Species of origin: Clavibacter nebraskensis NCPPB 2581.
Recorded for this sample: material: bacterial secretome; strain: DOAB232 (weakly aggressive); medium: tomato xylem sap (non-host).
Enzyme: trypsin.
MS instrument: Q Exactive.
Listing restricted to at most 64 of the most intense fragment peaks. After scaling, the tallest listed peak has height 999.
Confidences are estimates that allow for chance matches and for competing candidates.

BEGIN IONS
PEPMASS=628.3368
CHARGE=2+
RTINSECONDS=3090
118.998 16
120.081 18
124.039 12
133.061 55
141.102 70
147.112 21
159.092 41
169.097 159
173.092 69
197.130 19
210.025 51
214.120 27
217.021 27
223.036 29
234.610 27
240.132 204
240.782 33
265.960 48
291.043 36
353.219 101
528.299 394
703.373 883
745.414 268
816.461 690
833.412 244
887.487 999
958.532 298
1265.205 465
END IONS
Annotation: 141.102 int. PA-CO | 147.112 y1 | 159.092 immonium W | 169.097 int. PA | 173.092 a2 | 240.132 int. PAA | 353.219 int. PAAI | 528.299 y10(2+) | 703.373 y6 | 816.461 y7 | 887.487 y8 | 958.532 y9
Best hit: AEPAAIAADWLK
P(correct): 95%
Formula: C58H90N14O17; Monoisotopic mass: 1254.6608 Da; Backbone bonds with an ion: 6 of 11; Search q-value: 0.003; Organism: Clavibacter nebraskensis; Order taken from the database: A1-E2, A7-L11